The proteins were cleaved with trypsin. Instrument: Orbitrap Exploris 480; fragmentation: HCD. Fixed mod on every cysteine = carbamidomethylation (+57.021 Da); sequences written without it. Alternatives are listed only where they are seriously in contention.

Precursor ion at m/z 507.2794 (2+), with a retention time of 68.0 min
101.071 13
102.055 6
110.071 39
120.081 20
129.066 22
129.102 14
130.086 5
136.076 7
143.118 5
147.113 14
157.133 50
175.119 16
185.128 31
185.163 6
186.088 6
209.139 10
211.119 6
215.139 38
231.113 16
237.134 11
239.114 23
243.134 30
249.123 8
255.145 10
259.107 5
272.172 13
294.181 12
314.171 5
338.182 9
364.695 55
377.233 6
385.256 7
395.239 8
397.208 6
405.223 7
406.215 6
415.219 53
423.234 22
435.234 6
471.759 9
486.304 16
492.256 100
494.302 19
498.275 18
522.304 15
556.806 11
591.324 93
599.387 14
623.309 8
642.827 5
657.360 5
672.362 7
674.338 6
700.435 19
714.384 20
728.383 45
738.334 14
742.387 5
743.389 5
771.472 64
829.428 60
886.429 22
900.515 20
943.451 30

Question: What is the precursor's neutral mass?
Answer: 1012.544 Da; that is (m/z − 1.00728) times 2.

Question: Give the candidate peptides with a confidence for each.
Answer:
- ALTHVGYPR (prob. 99%)

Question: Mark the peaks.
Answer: 492.256 is y(4), 591.324 is y(5), 829.428 is y(7), 364.695 is y(6)²⁺, 415.219 is y(7)²⁺, 157.133 is a(2), 728.383 is y(6), 110.071 is imm H, 215.139 is int. LT, 185.128 is b(2), 239.114 is int. TH, 423.234 is b(4), 498.275 is p-H2O²⁺, 175.119 is y(1), 522.304 is b(5), 272.172 is y(2), 237.134 is int. HV, 255.145 is y(2)-NH3, 209.139 is int. HV-CO, 338.182 is int. THV, 471.759 is y(8)²⁺, 395.239 is a(4), 136.076 is imm Y, 405.223 is b(4)-H2O, 435.234 is y(3), 211.119 is int. TH-CO, 406.215 is y(7)-H2O²⁺, 742.387 is b(7)

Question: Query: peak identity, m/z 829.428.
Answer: m/z 829.428, ion y(7), the last 7 residues (THVGYPR), charge 1+.